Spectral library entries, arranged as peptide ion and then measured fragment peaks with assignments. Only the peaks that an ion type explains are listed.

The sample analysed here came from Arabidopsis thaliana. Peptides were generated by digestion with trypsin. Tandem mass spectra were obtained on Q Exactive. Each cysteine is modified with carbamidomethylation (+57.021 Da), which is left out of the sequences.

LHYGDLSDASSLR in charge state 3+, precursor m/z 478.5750
(136.076, 242) imm(Y)
(141.067, 40) internal AS-18
(158.093, 84) y1-17
(159.078, 161) internal AS
(173.130, 111) internal LS-28
(175.120, 360) y1
(187.072, 32) internal DA
(201.125, 75) internal LS
(203.067, 133) internal SD
(223.157, 102) a2
(251.151, 551) b2
(271.177, 83) y2-17
(288.205, 102) y2
(301.130, 34) internal HY
(336.120, 76) internal YGD
(375.237, 393) y3
(414.214, 194) b3
(444.260, 33) y4-18
(462.269, 1000) y4
(473.181, 141) internal HYGD
(515.298, 38) y5-18
(533.307, 686) y5
(568.258, 74) b5-18
(586.266, 580) b5
(630.325, 109) y6-18
(648.335, 582) y6
(671.355, 95) a6
(699.349, 279) b6
(717.355, 80) y7-18
(735.370, 185) y7
(768.369, 98) b7-18
(901.414, 141) b8
Chance of being right: 99%

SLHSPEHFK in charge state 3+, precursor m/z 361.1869
(120.082, 1000) imm(F)
(129.103, 172) y1-18
(130.087, 69) y1-17
(147.113, 97) y1
(173.129, 392) a2
(197.104, 23) internal HS-28
(201.125, 19) b2
(216.125, 26) y3(2+)
(225.099, 114) internal HS
(251.151, 41) internal LH
(257.141, 31) internal HF-28
(276.171, 21) y2-18
(285.135, 61) internal HF
(294.183, 79) y2
(294.481, 52) y7(3+)
(320.171, 48) b3-18
(329.172, 50) y5(2+)
(338.184, 35) b3
(364.164, 41) internal PEH
(372.689, 21) y6(2+)
(425.214, 23) b4
(431.242, 63) y3
(432.214, 29) y7-18(2+)
(432.715, 30) y7-18(2+) isotope
(441.222, 39) y7(2+)
(451.195, 58) internal HSPE
(560.276, 28) y4
(657.336, 61) y5
(744.376, 45) y6
Chance of being right: 99%

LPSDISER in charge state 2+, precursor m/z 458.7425
(157.098, 93) internal PS-28
(158.093, 28) y1-17
(173.129, 90) internal IS-28
(175.120, 224) y1
(183.113, 28) internal IS-18
(183.151, 125) a2
(185.093, 113) internal PS
(201.125, 35) internal IS
(211.144, 80) b2
(300.120, 68) internal PSD
(374.168, 23) y3-17
(385.211, 21) a4
(391.197, 138) y3
(393.192, 25) y7-18(2+)
(402.200, 631) y7(2+)
(413.205, 28) b4
(504.279, 315) y4
(619.309, 447) y5
(688.324, 35) y6-18
(706.341, 1000) y6
(803.395, 422) y7
Chance of being right: 99%